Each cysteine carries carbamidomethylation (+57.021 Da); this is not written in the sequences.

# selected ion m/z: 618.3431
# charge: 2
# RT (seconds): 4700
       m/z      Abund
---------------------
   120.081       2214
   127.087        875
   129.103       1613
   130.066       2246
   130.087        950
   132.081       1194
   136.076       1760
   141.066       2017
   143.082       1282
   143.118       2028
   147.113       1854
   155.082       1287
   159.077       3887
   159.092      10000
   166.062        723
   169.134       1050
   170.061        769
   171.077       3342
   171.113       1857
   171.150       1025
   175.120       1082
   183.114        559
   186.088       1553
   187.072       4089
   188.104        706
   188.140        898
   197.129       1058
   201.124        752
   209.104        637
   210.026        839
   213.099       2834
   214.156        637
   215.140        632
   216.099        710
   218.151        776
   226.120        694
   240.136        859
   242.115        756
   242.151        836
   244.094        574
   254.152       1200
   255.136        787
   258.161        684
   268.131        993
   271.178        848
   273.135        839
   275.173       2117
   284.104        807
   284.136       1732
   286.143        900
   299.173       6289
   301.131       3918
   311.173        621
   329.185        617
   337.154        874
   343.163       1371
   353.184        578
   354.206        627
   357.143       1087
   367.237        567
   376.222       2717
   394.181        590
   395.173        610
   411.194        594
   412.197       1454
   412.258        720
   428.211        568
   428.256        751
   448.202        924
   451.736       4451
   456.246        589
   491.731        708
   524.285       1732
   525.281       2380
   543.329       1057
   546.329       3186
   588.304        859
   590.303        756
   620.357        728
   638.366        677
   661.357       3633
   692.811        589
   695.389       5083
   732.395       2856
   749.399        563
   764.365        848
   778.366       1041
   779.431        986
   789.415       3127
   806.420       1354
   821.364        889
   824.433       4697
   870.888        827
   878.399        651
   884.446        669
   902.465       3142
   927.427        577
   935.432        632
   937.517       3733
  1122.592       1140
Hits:
1. LGQLEGLLQAHG (99%)
Formula: C54H90N16O17
Calculated monoisotopic mass: 1234.6670 Da
Precursor mass error: +3.8 ppm
Bonds covered: 10 of 11
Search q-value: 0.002
Peptide ends: one end was not made by the enzyme
Peak labels: 213.10 [y2] | 284.14 [y3] | 412.20 [y4] | 525.28 [y5] | 638.37 [y6] | 695.39 [y7] | 824.43 [y8] | 937.52 [y9] | 1122.59 [y11] | 171.11 [b2] | 299.17 [b3] | 412.26 [b4] | 395.17 [y4-NH3] | 311.17 [y6-NH3^2] | 806.42 [y8-H2O] | 524.29 [y10-H2O^2] | 143.12 [a2] | 271.18 [a3]

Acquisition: The sample comes from Homo sapiens. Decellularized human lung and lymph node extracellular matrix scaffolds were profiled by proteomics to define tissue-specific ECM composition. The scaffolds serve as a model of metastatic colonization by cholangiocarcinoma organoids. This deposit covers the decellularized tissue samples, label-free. Sample conditions: material: decellularized lung tissue. For digestion, trypsin was used. The instrument was Orbitrap Fusion Lumos, and the fragmentation method was HCD.